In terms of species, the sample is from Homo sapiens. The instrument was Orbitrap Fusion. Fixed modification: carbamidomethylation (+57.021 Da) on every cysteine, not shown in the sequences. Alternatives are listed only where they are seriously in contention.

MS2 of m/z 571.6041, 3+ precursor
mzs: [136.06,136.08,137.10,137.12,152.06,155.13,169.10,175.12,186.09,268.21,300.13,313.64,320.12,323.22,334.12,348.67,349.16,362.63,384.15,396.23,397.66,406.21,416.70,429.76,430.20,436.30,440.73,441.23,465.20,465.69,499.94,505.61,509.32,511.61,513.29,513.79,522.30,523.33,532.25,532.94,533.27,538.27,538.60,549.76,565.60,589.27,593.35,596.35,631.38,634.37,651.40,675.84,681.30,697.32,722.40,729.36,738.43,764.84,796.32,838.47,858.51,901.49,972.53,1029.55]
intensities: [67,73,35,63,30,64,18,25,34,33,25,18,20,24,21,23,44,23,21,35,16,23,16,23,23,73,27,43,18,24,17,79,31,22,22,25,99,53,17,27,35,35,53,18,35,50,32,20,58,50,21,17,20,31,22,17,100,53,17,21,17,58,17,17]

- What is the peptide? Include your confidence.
  QK[+8.0142]S[+79.9663]DHGAYSQSPAIK[+8.0142]
Assignment confidence: 0.99
Competing matches: none close

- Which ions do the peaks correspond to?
  155.13 (y1); 268.21 (y2); 436.30 (y4); 523.33 (y5); 651.40 (y6); 738.43 (y7); 901.49 (y8); 972.53 (y9); 1029.55 (y10); 137.12 (y1-H2O); 634.37 (y6-NH3); 675.84 (y13-H3PO4++); 334.12 (b5-NH3++); 362.63 (b6-NH3++); 397.66 (b7-H2O++); 565.60 (parent-H2O+++); 136.08 (immonium Y)

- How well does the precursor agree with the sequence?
  The m/z should be 571.6040 in theory, so the error is +0.2 ppm.